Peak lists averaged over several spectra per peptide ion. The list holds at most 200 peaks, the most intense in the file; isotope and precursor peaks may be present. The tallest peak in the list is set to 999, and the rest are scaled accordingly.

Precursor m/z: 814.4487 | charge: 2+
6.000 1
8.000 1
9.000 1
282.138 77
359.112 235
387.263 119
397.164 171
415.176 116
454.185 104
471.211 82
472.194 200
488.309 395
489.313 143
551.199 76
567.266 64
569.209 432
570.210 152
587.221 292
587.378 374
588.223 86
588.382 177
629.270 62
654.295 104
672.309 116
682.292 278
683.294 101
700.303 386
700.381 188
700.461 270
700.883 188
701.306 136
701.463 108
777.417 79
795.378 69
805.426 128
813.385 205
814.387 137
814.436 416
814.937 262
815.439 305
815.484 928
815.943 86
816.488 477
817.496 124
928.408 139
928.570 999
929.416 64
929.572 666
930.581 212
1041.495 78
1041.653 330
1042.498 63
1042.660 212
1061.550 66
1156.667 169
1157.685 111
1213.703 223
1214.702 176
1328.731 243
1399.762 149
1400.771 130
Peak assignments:
m/z 282.138: b3-H2O
m/z 359.112: int ADGD
m/z 387.263: y3
m/z 397.164: b4-H2O
m/z 415.176: b4
m/z 454.185: b5-H2O
m/z 472.194: b5
m/z 488.309: y4
m/z 489.313: y4+i
m/z 569.209: b6-H2O
m/z 570.210: b6-H2O+i
m/z 587.221: b6
m/z 587.378: y5
m/z 588.223: b6+i
m/z 588.382: y5+i
m/z 672.309: a7
m/z 682.292: b7-H2O
m/z 683.294: b7-H2O+i
m/z 700.303: b7
m/z 700.381: y13^2
m/z 700.461: y6
m/z 700.883: y13^2+i
m/z 701.463: y6+i
m/z 795.378: b8-H2O
m/z 805.426: prec-H2O^2
m/z 814.436: prec^2
m/z 814.937: prec^2+i
m/z 815.439: prec^2+2i
m/z 815.943: prec^2+3i
m/z 928.408: b9
m/z 928.570: y8
m/z 929.416: b9+i
m/z 929.572: y8+i
m/z 930.581: y8+2i
m/z 1041.495: b10
m/z 1041.653: y9
m/z 1042.498: b10+i
m/z 1042.660: y9+i
m/z 1156.667: y10
m/z 1157.685: y10+i
m/z 1213.703: y11
m/z 1214.702: y11+i
m/z 1328.731: y12
m/z 1399.762: y13
m/z 1400.771: y13+i
Peptide matches: {"EVADGDILDLVTLVR": "very high, 99%"}
Modifications: none; Explained intensity: 80%

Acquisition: Source species: Zea mays. Dissociation method: CID.